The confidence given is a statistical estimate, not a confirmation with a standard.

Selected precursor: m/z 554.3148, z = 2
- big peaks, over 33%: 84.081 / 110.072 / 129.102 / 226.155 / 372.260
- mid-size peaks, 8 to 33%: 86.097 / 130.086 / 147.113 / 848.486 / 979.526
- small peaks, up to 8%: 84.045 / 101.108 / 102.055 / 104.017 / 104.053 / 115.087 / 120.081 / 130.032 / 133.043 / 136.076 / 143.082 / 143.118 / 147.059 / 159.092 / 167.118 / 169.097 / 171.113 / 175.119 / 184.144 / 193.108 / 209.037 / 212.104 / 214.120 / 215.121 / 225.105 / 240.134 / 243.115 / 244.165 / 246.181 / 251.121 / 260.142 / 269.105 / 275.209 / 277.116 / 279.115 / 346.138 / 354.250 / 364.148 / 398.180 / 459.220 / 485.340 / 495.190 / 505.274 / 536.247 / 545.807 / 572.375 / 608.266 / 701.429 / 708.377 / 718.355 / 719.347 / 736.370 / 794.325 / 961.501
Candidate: KMFESIPKK, very high
PTMs: none; Elemental formula: C51H86N12O13S; Calculated monoisotopic mass: 1106.6158 Da; Precursor mass error: -0.7 ppm; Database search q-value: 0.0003; Neutral mass: 1106.615 Da
Fragment annotation:
84.045 imm E-H2O
84.081 imm K-NH3
86.097 imm L/I
101.108 a1
102.055 imm E
104.053 imm M
120.081 imm F
129.102 y1-H2O
130.086 y1-NH3
147.113 y1
243.115 b2-NH3
260.142 b2
275.209 y2
346.138 internal FES-H2O
354.250 y3-H2O
364.148 internal FES
372.260 y3
485.340 y4
495.190 internal MFES
536.247 b4
545.807 prec-NH3(2+)
572.375 y5
708.377 a6
718.355 b6-H2O
719.347 b6-NH3
736.370 b6
848.486 y7
979.526 y8

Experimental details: The sample analysed here came from Trichuris suis. Cleaved with trypsin. Instrument of acquisition: Q Exactive.